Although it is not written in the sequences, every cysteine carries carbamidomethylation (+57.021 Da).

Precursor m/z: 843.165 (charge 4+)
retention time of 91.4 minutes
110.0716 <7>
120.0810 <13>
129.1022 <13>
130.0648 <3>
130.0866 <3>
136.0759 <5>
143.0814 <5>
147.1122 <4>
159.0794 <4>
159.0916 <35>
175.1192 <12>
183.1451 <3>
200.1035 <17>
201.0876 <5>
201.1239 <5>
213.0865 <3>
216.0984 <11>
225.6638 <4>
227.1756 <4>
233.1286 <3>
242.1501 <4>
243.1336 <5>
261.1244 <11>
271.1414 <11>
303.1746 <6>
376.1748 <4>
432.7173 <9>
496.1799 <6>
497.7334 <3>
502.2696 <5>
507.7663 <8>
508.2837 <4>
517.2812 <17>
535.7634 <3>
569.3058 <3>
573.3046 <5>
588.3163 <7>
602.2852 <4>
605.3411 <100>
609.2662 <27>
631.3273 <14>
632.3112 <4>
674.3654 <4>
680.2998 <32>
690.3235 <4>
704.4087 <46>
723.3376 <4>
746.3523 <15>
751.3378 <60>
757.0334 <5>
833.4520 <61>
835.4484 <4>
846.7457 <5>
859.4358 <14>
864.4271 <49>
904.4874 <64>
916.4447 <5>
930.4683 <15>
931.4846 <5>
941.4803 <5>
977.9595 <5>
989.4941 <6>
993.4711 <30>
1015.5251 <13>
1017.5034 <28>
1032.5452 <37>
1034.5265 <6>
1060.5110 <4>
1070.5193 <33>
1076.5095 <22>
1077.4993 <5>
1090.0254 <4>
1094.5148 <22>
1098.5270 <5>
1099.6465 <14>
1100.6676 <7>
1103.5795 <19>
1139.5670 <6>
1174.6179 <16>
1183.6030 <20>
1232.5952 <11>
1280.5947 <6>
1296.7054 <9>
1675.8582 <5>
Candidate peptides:
#1 HNDEIAALETWDNGKPYLQAAQAEVPSFVR: 0.99
Molecular formula: C150H225N41O48; Calculated monoisotopic mass: 3368.6426 Da; Matched intensity: 71%; Bonds covered: 19 of 29; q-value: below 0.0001; Source protein: Aldehyde dehydrogenase family 2 member B7a (ALDH2B7a, A0A3Q7FSE5); Protein positions: 132-161; Species: Solanum lycopersicum; Measured neutral mass: 3368.631 Da; Residues whose order the peaks leave open: H1-E4, D12-K15, P16-Y17, L18-Q19, S27-V29
Interpreted peaks: 110.0716 [imm(H)], 120.0810 [imm(F)], 136.0759 [imm(Y)], 143.0814 [internal AA], 159.0916 [imm(W)], 175.1192 [y1], 200.1035 [internal QA], 201.0876 [internal AE], 233.1286 [internal PY-28], 242.1501 [internal LQ], 243.1336 [internal EI], 261.1244 [internal PY], 271.1414 [internal QAA], 303.1746 [y5(2+)], 376.1748 [b7(2+)], 432.7173 [b8(2+)], 496.1799 [b4], 502.2696 [internal PYLQ], 507.7663 [y9-18(2+)], 508.2837 [y4], 573.3046 [internal PYLQA], 588.3163 [y5-17], 605.3411 [y5], 609.2662 [b5], 680.2998 [b6], 704.4087 [y6], 751.3378 [b7], 833.4520 [y7], 864.4271 [b8], 904.4874 [y8], 977.9595 [b17(2+)], 993.4711 [b9], 1015.5251 [y9-17], 1032.5452 [y9], 1076.5095 [b10-18], 1077.4993 [b10-17], 1090.0254 [b19-17(2+)], 1094.5148 [b10], 1098.5270 [b19(2+)], 1103.5795 [y10], 1174.6179 [y11], 1280.5947 [b11], 1675.8582 [y15]
Probably co-isolated: IAEFHTELELLSQSALDNPCIK (3+, m/z 843.42): 147.1122 [y1], 517.2812 [y4], 631.3273 [y5], 746.3523 [y6], 859.4358 [y7], 930.4683 [y8], 941.4803 [b8], 1017.5034 [y9], 1070.5193 [b9], 1183.6030 [b10], 1232.5952 [y11]

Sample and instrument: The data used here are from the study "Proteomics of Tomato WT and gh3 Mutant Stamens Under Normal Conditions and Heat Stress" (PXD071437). The sample under study is from Solanum lycopersicum. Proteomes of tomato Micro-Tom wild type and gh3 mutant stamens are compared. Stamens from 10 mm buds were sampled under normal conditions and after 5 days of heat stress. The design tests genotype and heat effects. Conditions of this sample: strain: Micro-Tom; material: stamens from 10 mm floral buds. Protease for the digest: trypsin. Source instrument: Q Exactive.